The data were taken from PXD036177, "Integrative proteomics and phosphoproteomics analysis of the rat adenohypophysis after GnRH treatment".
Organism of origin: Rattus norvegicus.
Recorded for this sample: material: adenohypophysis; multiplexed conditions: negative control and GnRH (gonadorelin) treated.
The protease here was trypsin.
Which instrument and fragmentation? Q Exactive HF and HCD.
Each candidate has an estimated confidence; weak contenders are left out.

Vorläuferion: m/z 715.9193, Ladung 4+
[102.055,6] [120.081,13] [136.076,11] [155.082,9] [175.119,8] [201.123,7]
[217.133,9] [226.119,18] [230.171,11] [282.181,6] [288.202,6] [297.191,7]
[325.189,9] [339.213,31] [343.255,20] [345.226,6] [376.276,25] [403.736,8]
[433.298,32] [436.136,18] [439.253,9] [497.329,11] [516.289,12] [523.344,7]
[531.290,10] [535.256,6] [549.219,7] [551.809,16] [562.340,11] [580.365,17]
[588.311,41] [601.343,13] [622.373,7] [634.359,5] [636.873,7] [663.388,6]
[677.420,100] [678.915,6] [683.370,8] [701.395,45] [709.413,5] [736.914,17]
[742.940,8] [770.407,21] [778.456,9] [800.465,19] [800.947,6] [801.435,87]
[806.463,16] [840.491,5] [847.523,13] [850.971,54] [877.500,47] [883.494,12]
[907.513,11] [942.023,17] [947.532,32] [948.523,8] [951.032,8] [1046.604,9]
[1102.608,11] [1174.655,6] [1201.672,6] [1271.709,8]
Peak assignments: 376.276 -> y1 | 433.298 -> y2 | 580.365 -> y3 | 677.420 -> y4 | 339.213 -> y4^2 | 847.523 -> y6 | 636.873 -> b7^2 | 701.395 -> b8^2 | 736.914 -> b9^2 | 801.435 -> b10^2 | 850.971 -> b11^2 | 907.513 -> b12^2 | 951.032 -> b13^2 | 942.023 -> b13-H2O^2 | 201.123 -> internal-VT | 102.055 -> imm E | 120.081 -> imm F | 230.171 -> whole tag
Sequence: [+229.1629]-K[+229.1629]IPC[+57.0215]DVTEAEVISLGLPFGK[+229.1629]
Conf.: 99%
Competing matches: n/a
Modified residues: a TMT 6/10/11-plex tag on the N-terminus, a TMT 6/10/11-plex tag on K1, carbamidomethylation on C4 and a TMT 6/10/11-plex tag on K20 | Formula: C122[13C]12H221N26[15N]3O36S | Calculated monoisotopic mass: 2859.6388 Da | Matched intensity: 48% | Bonds covered: 12 of 19